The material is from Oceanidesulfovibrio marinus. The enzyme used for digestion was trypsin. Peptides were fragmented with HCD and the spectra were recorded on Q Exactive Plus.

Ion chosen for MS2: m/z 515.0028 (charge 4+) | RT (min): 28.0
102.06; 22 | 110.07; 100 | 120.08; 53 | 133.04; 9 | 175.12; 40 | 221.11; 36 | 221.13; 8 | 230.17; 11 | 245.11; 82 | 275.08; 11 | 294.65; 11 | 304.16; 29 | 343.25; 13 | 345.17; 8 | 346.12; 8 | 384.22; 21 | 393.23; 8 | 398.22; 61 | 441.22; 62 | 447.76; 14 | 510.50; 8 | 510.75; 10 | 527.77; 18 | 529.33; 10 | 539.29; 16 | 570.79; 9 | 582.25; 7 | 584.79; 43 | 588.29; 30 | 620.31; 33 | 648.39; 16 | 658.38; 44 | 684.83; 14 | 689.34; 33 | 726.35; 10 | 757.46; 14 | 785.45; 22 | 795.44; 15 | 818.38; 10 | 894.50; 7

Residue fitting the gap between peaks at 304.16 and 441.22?
Taking the difference yields 137.06, in agreement with histidine (H), residue mass 137.06.

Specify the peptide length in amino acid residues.
It has 14 residues.

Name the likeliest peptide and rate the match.
[+229.1629]-LWEHVC[+57.0215]NAETFHER
Assignment confidence: 0.99
Alternatives: none in contention

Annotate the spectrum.
102.06 imm(E); 110.07 imm(H); 120.08 imm(F); 133.04 imm(C(cam)); 175.12 y1; 221.11 y3++; 230.17 cleaved tag; 275.08 int. C[+57.0215]N; 294.65 y4++; 304.16 y2; 343.25 b1; 345.17 y5++; 346.12 int. C[+57.0215]NA; 398.22 b4++; 441.22 y3; 447.76 b5++; 510.50 p-H2O++++; 510.75 p-NH3++++; 527.77 b6++; 529.33 b2; 582.25 y9++; 584.79 b7++; 588.29 y4; 620.31 b8++; 658.38 b3; 684.83 b9++; 689.34 y5; 726.35 b10-H2O++; 795.44 b4; 818.38 y6; 894.50 b5

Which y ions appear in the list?
y1, y2, y3, y4, y5, y6 and y9.

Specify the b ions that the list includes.
b1, b2, b3, b4, b5, b6, b7, b8 and b9.

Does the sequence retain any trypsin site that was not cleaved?
No missed cleavages.

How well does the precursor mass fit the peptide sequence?
Referenced to the computed m/z of 515.0020, the error is +1.6 ppm.